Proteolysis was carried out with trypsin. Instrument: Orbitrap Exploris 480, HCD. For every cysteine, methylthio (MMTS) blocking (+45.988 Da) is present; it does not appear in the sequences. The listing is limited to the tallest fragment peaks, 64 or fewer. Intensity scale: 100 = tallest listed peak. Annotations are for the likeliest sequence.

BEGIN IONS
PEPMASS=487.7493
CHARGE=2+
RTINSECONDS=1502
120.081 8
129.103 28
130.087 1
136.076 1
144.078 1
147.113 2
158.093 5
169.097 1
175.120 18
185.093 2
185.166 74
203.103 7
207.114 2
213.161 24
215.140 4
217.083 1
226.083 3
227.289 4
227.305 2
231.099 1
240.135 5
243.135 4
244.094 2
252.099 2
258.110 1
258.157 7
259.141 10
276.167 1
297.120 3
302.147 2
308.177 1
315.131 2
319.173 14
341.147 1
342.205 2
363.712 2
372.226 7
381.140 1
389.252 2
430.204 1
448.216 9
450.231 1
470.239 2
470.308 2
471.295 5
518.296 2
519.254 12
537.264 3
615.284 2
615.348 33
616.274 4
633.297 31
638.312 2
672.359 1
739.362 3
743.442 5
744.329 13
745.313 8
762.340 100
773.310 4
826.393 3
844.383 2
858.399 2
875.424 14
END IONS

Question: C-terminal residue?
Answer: Arginine, i.e. R.

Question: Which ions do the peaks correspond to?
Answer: y1 (175.12), y3 (319.17), y4 (448.22), y5 (519.25), y6 (633.30), y7 (762.34), y8 (875.42), b2 (213.16), b3 (342.21), y1-NH3 (158.09), y3-NH3 (302.15), y4-H2O (430.20), y6-H2O (615.28), y6-NH3 (616.27), y7-H2O (744.33), y7-NH3 (745.31), y8-NH3 (858.40), b6-H2O (638.31), a2 (185.17), IE-CO internal (215.14), EN-H2O internal (226.08), IE internal (243.14), EN internal (244.09), AEG internal (258.11), ENA-H2O internal (297.12), ENA internal (315.13)

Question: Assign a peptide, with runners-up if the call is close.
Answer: VIENAEGSR (prob. 99%)